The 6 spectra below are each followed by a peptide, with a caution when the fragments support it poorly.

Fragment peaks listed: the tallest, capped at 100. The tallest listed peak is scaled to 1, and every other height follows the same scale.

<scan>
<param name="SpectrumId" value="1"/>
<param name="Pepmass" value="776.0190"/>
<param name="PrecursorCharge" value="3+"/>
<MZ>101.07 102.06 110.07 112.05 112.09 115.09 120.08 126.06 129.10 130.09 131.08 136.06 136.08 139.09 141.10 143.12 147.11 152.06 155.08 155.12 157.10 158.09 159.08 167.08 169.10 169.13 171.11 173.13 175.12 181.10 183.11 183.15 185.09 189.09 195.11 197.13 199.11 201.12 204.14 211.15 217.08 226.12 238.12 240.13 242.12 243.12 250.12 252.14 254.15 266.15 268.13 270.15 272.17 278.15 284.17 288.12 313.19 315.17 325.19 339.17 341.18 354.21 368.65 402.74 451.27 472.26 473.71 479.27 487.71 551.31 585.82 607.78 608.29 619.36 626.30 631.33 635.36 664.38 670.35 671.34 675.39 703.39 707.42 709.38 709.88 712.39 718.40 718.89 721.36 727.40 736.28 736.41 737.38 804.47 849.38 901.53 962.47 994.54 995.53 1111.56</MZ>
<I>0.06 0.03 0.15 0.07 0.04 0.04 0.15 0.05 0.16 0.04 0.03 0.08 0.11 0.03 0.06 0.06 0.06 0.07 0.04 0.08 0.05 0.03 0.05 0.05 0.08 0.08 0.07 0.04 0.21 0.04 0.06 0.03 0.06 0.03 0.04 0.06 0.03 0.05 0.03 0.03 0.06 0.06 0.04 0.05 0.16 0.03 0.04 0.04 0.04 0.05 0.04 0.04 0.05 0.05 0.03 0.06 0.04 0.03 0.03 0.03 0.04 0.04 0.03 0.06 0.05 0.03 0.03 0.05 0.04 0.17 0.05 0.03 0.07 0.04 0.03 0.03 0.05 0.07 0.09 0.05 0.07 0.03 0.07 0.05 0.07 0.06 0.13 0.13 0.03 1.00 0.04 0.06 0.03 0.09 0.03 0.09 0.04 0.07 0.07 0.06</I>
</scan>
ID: S(ph)SHMSSHILPST(ph)PPPPQLPR (confidence 0.25); or S(ph)SHMSSHILPS(ph)TPPPPQLPR (confidence 0.25); or SS(ph)HMSSHILPS(ph)TPPPPQLPR (confidence 0.05); or SS(ph)HMSSHILPST(ph)PPPPQLPR (confidence 0.05)
Annotation under the best match: 175.12 y1, 272.17 y2, 707.42 y6, 354.21 y6^2+, 804.47 y7, 402.74 y7^2+, 901.53 y8, 451.27 y8^2+, 158.09 y1-NH3, 736.28 b7-H3PO4, 368.65 b7-H3PO4^2+, 849.38 b8-H3PO4, 101.07 Q immonium, 110.07 H immonium, 112.09 R-NH3 immonium

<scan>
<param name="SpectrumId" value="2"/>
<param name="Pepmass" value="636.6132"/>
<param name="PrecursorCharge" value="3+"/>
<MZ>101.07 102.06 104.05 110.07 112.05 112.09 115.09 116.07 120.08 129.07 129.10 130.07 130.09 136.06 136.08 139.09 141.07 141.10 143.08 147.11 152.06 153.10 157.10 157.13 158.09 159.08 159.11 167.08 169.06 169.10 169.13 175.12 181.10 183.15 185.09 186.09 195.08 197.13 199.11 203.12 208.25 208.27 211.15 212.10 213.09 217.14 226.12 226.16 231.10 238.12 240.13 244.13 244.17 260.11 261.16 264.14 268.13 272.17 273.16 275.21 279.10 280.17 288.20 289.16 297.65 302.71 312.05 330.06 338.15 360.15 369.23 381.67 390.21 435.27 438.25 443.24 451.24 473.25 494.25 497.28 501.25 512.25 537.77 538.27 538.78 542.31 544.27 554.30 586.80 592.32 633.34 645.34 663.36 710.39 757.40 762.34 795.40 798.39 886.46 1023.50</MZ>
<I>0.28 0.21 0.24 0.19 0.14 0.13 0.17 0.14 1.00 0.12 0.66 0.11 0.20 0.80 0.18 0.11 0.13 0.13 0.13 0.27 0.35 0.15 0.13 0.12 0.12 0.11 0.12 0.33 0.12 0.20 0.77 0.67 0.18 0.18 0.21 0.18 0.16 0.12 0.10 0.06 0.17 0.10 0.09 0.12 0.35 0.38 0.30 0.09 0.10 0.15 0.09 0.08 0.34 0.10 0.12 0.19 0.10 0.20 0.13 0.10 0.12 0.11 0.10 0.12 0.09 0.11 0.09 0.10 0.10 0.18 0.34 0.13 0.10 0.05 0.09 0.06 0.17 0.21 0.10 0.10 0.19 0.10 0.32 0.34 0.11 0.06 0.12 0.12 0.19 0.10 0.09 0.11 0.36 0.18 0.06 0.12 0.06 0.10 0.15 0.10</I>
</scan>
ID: LMPSTSST(ph)PQMYNDKK (confidence 0.30); or LMPS(ph)TSSTPQMYNDKK (confidence 0.20); or LMPSTSS(ph)TPQMYNDKK (confidence 0.15); or LMPSTS(ph)STPQMYNDKK (confidence 0.15)
Annotation under the best match: 147.11 y1, 275.21 y2, 798.39 y6, 1023.50 y8, 512.25 y8^2+, 129.10 y1-H2O, 130.09 y1-NH3, 244.13 y4-NH3^2+, 217.14 a2, 101.07 Q immonium, 104.05 M immonium, 136.08 Y immonium

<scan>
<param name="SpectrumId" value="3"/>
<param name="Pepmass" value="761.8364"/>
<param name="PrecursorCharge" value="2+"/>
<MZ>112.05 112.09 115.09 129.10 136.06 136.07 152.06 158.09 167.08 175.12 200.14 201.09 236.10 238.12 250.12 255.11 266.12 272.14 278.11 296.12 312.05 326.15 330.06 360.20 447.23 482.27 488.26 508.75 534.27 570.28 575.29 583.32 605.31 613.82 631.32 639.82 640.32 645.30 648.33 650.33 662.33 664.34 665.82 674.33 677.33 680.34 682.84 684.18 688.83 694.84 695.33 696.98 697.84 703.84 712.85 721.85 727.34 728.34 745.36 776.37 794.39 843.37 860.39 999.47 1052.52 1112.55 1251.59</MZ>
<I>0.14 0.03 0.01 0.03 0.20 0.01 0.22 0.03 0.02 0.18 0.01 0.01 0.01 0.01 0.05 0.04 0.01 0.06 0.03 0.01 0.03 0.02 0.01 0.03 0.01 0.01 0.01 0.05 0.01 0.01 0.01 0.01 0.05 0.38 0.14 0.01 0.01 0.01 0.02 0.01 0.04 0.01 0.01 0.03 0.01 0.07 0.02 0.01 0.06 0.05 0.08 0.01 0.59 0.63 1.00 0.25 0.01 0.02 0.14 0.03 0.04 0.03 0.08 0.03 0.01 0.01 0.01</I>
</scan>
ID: (ac)-SS(ph)PLRDNPSSANR (confidence 0.98)
Formula: C57H96N21O26P
Annotation: 175.12 y1, 360.20 y3, 447.23 y4, 534.27 y5, 631.32 y6, 745.36 y7, 860.39 y8, 508.75 y9^2+, 613.82 y11^2+, 158.09 y1-NH3, 272.14 y2-NH3, 727.34 y7-H2O, 728.34 y7-NH3, 843.37 y8-NH3, 999.47 y9-NH3, 1112.55 y10-NH3, 605.31 y11-NH3^2+, 648.33 y12-H3PO4^2+, 296.12 b3-H3PO4, 680.34 b6-H3PO4, 794.39 b7-H3PO4, 712.85 parent-H3PO4^2+, 482.27 int(PLRD), 112.09 R-NH3 immonium

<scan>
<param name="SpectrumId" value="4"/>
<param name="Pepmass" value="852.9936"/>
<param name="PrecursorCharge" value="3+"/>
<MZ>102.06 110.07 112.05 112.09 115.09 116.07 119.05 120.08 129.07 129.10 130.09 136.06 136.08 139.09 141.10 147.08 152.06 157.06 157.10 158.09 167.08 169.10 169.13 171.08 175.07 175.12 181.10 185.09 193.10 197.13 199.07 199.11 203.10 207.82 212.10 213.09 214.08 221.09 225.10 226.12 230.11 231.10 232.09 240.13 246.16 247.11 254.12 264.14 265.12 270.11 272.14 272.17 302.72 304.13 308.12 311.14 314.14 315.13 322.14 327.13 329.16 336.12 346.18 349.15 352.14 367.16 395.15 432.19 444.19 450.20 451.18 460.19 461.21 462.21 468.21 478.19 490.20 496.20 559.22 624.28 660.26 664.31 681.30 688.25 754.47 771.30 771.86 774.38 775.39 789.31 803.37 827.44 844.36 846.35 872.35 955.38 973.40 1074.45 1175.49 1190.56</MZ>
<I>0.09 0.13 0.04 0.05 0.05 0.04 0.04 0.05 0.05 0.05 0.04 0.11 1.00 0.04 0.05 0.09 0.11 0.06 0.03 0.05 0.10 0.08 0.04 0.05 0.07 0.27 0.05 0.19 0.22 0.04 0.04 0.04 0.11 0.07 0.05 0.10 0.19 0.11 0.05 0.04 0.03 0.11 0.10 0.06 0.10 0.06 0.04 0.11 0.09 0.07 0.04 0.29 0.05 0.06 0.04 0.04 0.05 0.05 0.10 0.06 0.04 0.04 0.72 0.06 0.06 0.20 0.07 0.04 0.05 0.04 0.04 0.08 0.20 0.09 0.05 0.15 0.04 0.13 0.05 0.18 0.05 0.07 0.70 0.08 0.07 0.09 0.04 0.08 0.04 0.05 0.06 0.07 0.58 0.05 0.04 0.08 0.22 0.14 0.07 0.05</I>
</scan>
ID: SSGYTPDGGYS(ph)ETTTEYGYDGNR (confidence 0.60); or SSGYTPDGGYSET(ph)TTEYGYDGNR (confidence 0.25); or SSGYTPDGGY(ph)SETTTEYGYDGNR (confidence 0.10)
Annotation under the best match: 175.12 y1, 346.18 y3, 461.21 y4, 624.28 y5, 681.30 y6, 844.36 y7, 973.40 y8, 1074.45 y9, 1175.49 y10, 175.07 b2, 232.09 b3, 395.15 b4, 496.20 b5, 158.09 y1-NH3, 272.14 y2-NH3, 329.16 y3-NH3, 444.19 y4-NH3, 304.13 y5-NH3^2+, 955.38 y8-H2O, 157.06 b2-H2O, 214.08 b3-H2O, 478.19 b5-H2O, 147.08 a2, 367.16 a4, 468.21 a5, 181.10 int(TP-H2O), 185.09 int(PD-CO), 193.10 int(GY-CO), 199.11 int(TP), 203.10 int(TT), 213.09 int(PD), 221.09 int(GY), 231.10 int(ET), 270.11 int(PDG), 308.12 int(SGY), 314.14 int(TPD), 322.14 int(GYT), 327.13 int(PDGG), 336.12 int(GYD), 451.18 int(TEYG), 490.20 int(PDGGY), 102.06 E immonium, 112.09 R-NH3 immonium, 136.08 Y immonium

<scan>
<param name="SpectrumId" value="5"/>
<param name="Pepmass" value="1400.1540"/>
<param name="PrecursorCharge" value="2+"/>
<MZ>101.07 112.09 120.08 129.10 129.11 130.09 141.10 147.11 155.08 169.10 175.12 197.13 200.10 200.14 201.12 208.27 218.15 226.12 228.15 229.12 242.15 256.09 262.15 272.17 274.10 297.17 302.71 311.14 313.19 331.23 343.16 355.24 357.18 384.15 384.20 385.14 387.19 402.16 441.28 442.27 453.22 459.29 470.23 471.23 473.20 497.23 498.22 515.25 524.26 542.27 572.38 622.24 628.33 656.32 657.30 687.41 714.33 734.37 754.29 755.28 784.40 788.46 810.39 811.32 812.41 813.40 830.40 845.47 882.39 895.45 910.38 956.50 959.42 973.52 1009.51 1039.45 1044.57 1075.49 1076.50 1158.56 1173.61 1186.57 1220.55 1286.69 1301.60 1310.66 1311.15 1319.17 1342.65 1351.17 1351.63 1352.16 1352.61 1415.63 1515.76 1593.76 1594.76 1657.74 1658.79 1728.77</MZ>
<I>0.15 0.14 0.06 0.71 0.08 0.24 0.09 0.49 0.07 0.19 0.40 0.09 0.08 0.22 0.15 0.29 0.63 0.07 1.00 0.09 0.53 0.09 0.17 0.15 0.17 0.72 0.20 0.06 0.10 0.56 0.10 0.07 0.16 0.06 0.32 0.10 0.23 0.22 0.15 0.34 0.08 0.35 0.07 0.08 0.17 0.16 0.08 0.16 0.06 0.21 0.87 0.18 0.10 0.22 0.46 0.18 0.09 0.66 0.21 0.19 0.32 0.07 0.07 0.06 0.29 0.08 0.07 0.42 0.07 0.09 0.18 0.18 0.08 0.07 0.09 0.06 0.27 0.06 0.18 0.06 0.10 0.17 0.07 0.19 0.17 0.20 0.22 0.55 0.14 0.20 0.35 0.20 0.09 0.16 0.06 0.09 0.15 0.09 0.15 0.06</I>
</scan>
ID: RAS(ph)SSANGVM(ox)NINDLEAQGTDLQIAK (confidence 0.70); or RASS(ph)SANGVM(ox)NINDLEAQGTDLQIAK (confidence 0.15); or RASSS(ph)ANGVM(ox)NINDLEAQGTDLQIAK (confidence 0.10)
Annotation under the best match: 147.11 y1, 218.15 y2, 331.23 y3, 459.29 y4, 572.38 y5, 687.41 y6, 788.46 y7, 845.47 y8, 973.52 y9, 1044.57 y10, 1173.61 y11, 1286.69 y12, 1515.76 y14, 228.15 b2, 754.29 b7, 811.32 b8, 910.38 b9, 129.10 y1-H2O, 130.09 y1-NH3, 200.14 y2-H2O, 201.12 y2-NH3, 441.28 y4-H2O, 442.27 y4-NH3, 956.50 y9-NH3, 297.17 b3-H3PO4, 384.20 b4-H3PO4, 471.23 b5-H3PO4, 542.27 b6-H3PO4, 622.24 b6-H2O, 656.32 b7-H3PO4, 812.41 b9-H3PO4, 959.42 b10-H3PO4, 1186.57 b12-H3PO4, 1220.55 b12-CH4SO, 1415.63 b14-H3PO4, 1657.74 b16-H3PO4, 1728.77 b17-H3PO4, 129.11 a1, 1351.17 parent-H3PO4^2+, 200.10 int(AQ), 242.15 int(LQ), 256.09 int(GTD-H2O), 274.10 int(GTD), 313.19 int(QIA), 343.16 int(IND), 355.24 int(LQI), 357.18 int(DLQ), 387.19 int(GTDL), 402.16 int(QGTD), 101.07 Q immonium, 112.09 R-NH3 immonium

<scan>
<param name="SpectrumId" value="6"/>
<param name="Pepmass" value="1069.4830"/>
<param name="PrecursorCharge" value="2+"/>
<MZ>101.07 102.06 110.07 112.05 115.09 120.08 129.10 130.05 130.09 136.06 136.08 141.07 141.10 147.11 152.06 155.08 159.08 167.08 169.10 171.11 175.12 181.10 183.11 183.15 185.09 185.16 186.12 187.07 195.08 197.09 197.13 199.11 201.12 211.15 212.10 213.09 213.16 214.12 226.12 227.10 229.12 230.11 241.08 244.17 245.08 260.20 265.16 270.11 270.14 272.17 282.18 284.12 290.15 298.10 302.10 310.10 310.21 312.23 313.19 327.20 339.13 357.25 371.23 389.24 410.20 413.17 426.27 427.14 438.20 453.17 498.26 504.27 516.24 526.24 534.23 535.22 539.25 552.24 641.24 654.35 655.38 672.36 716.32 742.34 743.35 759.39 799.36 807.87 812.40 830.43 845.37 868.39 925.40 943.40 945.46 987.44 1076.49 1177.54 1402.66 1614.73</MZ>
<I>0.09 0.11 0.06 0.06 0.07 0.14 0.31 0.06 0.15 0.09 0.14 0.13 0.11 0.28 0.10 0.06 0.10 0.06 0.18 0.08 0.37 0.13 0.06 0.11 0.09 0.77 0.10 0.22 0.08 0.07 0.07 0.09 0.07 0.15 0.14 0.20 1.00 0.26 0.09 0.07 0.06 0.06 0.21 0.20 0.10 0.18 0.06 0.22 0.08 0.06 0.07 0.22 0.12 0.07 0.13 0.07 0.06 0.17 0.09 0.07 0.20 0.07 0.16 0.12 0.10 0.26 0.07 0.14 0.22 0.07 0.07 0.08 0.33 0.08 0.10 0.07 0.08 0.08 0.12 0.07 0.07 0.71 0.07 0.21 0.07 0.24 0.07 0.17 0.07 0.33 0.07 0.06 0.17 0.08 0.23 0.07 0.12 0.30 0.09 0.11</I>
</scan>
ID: LVVNPDGS(ph)VTMDASPADEIK (confidence 0.90)
Formula: C87H145N22O36PS; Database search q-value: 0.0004
Annotation: 147.11 y1, 260.20 y2, 389.24 y3, 504.27 y4, 672.36 y6, 759.39 y7, 830.43 y8, 945.46 y9, 1076.49 y10, 1177.54 y11, 213.16 b2, 312.23 b3, 426.27 b4, 129.10 y1-H2O, 130.09 y1-NH3, 371.23 y3-H2O, 654.35 y6-H2O, 1402.66 y14-H3PO4, 1614.73 y16-H3PO4, 807.87 y16-H3PO4^2+, 185.16 a2, 270.11 int(PDG), 284.12 int(PAD), 313.19 int(VVN), 413.17 int(PADE), 102.06 E immonium

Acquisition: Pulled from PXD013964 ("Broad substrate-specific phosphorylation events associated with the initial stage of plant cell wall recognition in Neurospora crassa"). The sample analysed here came from Neurospora crassa. Proteolysis: trypsin. Spectra were acquired on Q Exactive.